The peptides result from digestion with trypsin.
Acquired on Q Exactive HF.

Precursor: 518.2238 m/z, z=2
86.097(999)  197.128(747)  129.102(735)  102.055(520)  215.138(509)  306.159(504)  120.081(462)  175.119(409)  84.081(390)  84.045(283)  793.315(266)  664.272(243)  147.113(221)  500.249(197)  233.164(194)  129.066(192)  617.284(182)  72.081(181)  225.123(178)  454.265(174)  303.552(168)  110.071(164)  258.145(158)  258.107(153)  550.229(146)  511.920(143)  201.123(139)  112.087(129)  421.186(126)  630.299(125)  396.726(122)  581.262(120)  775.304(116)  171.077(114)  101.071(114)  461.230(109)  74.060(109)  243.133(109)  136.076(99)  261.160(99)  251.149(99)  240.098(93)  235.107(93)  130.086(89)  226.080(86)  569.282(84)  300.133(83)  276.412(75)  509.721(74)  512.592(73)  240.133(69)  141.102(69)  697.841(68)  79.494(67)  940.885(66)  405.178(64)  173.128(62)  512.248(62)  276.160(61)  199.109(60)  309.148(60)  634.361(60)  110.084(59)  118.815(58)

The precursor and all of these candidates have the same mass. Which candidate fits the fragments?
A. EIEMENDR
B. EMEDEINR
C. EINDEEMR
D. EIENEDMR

Candidate D.

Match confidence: secure
Peak assignments:
- 84.05: immonium E-H2O
- 86.10: immonium L/I
- 102.06: a1
- 112.09: immonium R-NH3
- 175.12: y1
- 215.14: a2
- 225.12: b2-H2O
- 243.13: b2
- 306.16: y2
- 421.19: y3
- 550.23: y4
- 664.27: y5
- 775.30: y6-H2O
- 793.32: y6